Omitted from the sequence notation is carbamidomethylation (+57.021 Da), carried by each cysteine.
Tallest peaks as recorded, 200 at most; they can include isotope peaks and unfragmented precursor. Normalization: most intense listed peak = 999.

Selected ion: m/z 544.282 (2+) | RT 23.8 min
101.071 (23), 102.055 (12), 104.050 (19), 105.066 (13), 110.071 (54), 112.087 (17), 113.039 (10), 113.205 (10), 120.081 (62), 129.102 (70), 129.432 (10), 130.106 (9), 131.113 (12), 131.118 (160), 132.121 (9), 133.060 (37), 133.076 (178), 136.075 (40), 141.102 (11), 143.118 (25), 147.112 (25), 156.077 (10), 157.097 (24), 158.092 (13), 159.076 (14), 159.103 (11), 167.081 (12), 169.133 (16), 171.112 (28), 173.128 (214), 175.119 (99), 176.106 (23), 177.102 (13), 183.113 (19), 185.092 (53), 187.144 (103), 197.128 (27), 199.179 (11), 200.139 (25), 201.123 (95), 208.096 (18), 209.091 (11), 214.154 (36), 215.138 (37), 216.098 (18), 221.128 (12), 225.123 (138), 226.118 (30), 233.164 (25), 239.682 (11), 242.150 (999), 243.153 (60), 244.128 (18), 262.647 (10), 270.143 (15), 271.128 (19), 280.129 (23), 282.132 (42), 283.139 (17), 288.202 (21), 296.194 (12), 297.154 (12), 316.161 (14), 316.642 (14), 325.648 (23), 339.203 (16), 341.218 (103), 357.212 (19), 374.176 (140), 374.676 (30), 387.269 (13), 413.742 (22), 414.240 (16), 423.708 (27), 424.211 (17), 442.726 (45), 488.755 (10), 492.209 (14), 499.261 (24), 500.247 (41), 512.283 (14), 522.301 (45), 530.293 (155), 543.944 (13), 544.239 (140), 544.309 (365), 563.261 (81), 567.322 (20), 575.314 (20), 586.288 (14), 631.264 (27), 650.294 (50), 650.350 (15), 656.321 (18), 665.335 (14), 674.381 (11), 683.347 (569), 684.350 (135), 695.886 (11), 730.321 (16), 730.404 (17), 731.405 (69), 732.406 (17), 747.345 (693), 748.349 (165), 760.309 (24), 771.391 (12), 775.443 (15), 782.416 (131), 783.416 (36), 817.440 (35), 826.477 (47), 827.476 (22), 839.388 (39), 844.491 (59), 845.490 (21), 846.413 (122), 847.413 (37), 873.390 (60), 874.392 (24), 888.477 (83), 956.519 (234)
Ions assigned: y1+ +R = 175.119 | y5+ = 563.261 | y5++ = 282.132 | y6+ +S = 650.294 | y6++ = 325.648 | y7+ +P = 747.345 | y7++ = 374.176 | y8+ +V = 846.413 | y8++ = 423.708 | b2+ +LQ = 242.150 | b3+ +V = 341.218 | y1-NH3+ = 158.092 | y5-CH4SO+ = 499.261 | y6-H2O++ = 316.642 | y7-CH4SO+ = 683.347 | y7-NH3+ = 730.321 | y8-CH4SO+ = 782.416 | b2-NH3+ = 225.123 | b8-NH3+ = 839.388 | a2+ = 214.154 | p-CH4SO++ = 512.283 | int(PS-CO) = 157.097 | int(PS-H2O) = 167.081 | int(VP-CO) = 169.133 | int(PS) = 185.092 | int(VP) = 197.128 | immonium Q = 101.071 | immonium R-NH3 = 112.087 | b2+ isotope = 243.153 | y7++ isotope = 374.676 | y8++ isotope = 424.211 | y7-CH4SO+ isotope = 684.350 | y7+ isotope = 748.349 | y8-CH4SO+ isotope = 783.416 | y8+ isotope = 847.413
Peptide: LQVPSPSM[+15.9949]GR
Estimated confidence: 98%
Chemical formula: C45H78N14O15S
Matched intensity: 54%
Backbone bonds with an ion: 5 of 9
Measured neutral mass: 1086.549 Da

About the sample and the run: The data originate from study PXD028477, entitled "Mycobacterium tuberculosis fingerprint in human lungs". The study's record names Homo sapiens and Mycobacterium tuberculosis H37Rv. Sample conditions: material: exhaled breath condensate; extract: total protein, trypsin digest. Digestion of the proteins employed trypsin. Instrument: Q Exactive HF-X.